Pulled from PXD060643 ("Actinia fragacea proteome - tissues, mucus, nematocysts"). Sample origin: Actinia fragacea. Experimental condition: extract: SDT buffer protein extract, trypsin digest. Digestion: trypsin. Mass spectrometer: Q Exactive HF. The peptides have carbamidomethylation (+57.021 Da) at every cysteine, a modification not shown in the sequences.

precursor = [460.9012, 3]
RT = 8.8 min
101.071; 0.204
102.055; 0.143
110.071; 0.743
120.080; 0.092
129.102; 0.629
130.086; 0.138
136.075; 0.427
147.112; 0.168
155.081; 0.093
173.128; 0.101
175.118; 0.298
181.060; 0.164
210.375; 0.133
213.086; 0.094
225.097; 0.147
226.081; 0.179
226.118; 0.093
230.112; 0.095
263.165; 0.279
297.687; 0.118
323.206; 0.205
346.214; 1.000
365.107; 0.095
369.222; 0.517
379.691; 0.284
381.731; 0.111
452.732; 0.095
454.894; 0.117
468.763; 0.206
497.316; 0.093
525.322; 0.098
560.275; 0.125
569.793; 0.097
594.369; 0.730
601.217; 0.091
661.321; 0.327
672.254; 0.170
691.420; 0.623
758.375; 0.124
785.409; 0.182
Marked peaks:
175.118	y1 +R
369.222	y3 +PP
497.316	y4 +K
594.369	y5 +P
297.687	y5++
691.420	y6 +P
346.214	y6++
381.731	y7++ +A
468.763	y9++ +SS
569.793	y11++ +SD
225.097	b2-H2O
226.081	b2-NH3
601.217	b6-H2O
672.254	b7-H2O
101.071	a1
454.894	precursor-H2O+++
323.206	internal PPK
Top candidate: QNSDSSAPPKPPR 99%
Formula: C57H93N19O21 | Intensity explained: 51% | Bond coverage: 8 of 12 | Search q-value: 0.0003 | Protein: Unconventional myosin-XVIIIa-like (LOC116286766, A0A6P8H9N8) | Location: 232-244 | Observed mass: 1379.682 Da | Order not shown by the fragments: Q1-N2, S3-D4